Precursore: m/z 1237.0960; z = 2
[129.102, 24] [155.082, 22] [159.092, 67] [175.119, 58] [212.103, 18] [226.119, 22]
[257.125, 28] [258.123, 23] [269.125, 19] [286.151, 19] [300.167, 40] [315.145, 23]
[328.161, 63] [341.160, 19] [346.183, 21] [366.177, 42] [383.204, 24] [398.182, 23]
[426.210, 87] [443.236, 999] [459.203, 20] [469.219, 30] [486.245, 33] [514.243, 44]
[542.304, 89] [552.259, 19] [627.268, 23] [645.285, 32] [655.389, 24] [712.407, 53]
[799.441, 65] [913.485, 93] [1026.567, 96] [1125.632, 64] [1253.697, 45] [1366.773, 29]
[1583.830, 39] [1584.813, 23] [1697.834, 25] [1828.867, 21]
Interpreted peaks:
155.08	PG internal
159.09	Imm-W
175.12	y1
257.13	b4
258.12	AW internal
269.13	PGN internal
300.17	a5
315.15	GAW internal
328.16	b5
346.18	y3
426.21	y4-NH3
443.24	y4
459.20	GC[Carbamidomethyl]LQ internal
486.25	a6
514.24	b6
542.30	y5
627.27	b7-H2O
645.29	b7
655.39	y6
712.41	y7
799.44	y8
913.49	y9
1026.57	y10
1125.63	y11
1253.70	y12
1366.77	y13
1583.83	y15
Top candidate: GAAGAWMMNGC[Carbamidomethyl]LQVLNSGLVPGNR
P(correct): 0.99
Calculated mass: 2472.1824 Da | Precursor mass error: -2.0 ppm | Matched intensity: 88% | From protein: Fatty acid synthase subunit alpha (cel-1, V5IMT9) | Protein positions: 1558-1581

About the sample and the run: Sample species: Neurospora crassa. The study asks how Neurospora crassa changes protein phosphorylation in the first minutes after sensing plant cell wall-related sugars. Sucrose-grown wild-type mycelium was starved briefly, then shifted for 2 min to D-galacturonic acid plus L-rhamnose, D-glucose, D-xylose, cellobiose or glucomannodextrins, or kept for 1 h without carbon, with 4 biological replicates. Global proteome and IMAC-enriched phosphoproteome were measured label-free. Recorded for this sample: strain: FGSC 2489; genotype: wild type; medium: Vogel's salts, pre-grown on 2% sucrose; treatment: glucomannodextrins; dose: 2 mM; time: 2 minute. The proteins had been digested by trypsin. The experiment used Q Exactive as its mass spectrometer.